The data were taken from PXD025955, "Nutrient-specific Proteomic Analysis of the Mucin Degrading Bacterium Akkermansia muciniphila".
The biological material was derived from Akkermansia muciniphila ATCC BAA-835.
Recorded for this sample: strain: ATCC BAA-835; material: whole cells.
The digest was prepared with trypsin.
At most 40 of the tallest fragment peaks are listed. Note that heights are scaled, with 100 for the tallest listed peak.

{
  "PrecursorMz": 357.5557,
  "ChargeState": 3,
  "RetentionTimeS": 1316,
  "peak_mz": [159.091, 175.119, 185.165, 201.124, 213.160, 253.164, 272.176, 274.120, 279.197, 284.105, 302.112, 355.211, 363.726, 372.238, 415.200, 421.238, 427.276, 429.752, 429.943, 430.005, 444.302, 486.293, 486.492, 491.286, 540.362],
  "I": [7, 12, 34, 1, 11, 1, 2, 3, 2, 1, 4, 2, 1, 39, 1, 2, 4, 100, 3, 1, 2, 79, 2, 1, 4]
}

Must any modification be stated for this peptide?
No, none.

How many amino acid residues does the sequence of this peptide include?
8 residues in total.

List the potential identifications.
VLDWILRR
Probability: 99%

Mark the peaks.
y6(2+) 429.752 | y7(2+) 486.293 | y5(2+) 372.238 | a2 185.165 | y1 175.119 | b2 213.160 | W immonium 159.091 | y4-17 540.362 | y3-17 427.276 | int. DW 302.112 | int. DW-28 274.120 | y4(2+) 279.197 | y6-17(2+) 421.238 | y3 444.302 | y5-17(2+) 363.726 | int. LDW 415.200

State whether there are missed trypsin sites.
1, after R7.

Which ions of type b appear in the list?
b2.

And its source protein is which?
Phosphoenolpyruvate carboxykinase [GTP] (pckG, B2URF0), residues 523 to 530.